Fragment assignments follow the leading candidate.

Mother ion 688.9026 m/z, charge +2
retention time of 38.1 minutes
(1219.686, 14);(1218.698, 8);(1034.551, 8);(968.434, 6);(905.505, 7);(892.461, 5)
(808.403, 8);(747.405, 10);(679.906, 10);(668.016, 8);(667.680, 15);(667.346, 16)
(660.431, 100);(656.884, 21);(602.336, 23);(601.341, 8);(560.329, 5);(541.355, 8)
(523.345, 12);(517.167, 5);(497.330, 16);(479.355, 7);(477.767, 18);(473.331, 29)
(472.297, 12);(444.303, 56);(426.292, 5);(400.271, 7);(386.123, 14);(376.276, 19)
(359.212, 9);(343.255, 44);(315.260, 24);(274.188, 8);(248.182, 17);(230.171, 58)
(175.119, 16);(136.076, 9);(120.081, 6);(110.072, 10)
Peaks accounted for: 175.119 (y1), 230.171 (intact tag), 315.260 (a1), 343.255 (b1), 444.303 (a2), 472.297 (b2), 905.505 (y9), 1034.551 (y10)
Match: [TMT6plex]-LESISSTVVGR 0.55
Observed mass: 1375.791 Da

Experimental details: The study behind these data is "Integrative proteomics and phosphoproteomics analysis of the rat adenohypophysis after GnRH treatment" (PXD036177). The sample originates from Rattus norvegicus. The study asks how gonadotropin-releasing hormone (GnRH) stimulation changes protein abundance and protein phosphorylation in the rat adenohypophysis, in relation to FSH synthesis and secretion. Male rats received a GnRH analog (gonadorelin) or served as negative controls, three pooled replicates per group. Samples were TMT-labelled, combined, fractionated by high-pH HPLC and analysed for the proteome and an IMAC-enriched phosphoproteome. Experimental condition: material: adenohypophysis; multiplexed conditions: negative control and GnRH (gonadorelin) treated. Protein cleavage by trypsin. Instrument: Q Exactive HF, HCD.